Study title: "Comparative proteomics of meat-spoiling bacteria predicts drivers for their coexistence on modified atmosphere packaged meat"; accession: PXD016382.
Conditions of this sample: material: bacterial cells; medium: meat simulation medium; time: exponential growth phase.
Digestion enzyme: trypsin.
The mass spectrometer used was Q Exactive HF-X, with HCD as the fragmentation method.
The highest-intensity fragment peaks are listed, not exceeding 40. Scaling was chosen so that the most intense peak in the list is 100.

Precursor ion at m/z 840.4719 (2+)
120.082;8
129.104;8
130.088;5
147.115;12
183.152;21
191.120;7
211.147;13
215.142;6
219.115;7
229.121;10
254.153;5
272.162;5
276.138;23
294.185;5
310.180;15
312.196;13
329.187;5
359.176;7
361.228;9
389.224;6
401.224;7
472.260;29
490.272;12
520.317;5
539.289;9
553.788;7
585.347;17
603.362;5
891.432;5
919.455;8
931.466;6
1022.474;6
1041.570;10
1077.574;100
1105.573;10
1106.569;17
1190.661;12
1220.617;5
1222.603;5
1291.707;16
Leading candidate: AFGLTIPLMTDSTGKK
Confidence: 90%
Calculated monoisotopic mass: 1678.8964 Da; Explained intensity: 75%; Bond coverage: 7 of 15; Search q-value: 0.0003; Neutral mass: 1678.929 Da; Order taken from the database: A1-F2, P7-D11, S12-K15
Interpreted peaks:
120.082;8 imm(F)
129.104;8 y1-H2O
130.088;5 y1-NH3
147.115;12 y1
183.152;21 int(IP-CO)
191.120;7 a2
211.147;13 int(IP)
215.142;6 int(LT)
219.115;7 b2
229.121;10 n/a
254.153;5 int(GLT-H2O)
272.162;5 int(GLT)
276.138;23 b3
294.185;5 int(TIP-H2O)
310.180;15 n/a
312.196;13 int(TIP)
329.187;5 n/a
359.176;7 n/a
361.228;9 a4
389.224;6 b4
401.224;7 n/a
472.260;29 b5-H2O
490.272;12 b5
520.317;5 y5
539.289;9 y10++
553.788;7 n/a
585.347;17 b6-H2O
603.362;5 b6
891.432;5 n/a
919.455;8 n/a
931.466;6 n/a
1022.474;6 n/a
1041.570;10 n/a
1077.574;100 y10
1105.573;10 n/a
1106.569;17 n/a
1190.661;12 y11
1220.617;5 n/a
1222.603;5 n/a
1291.707;16 y12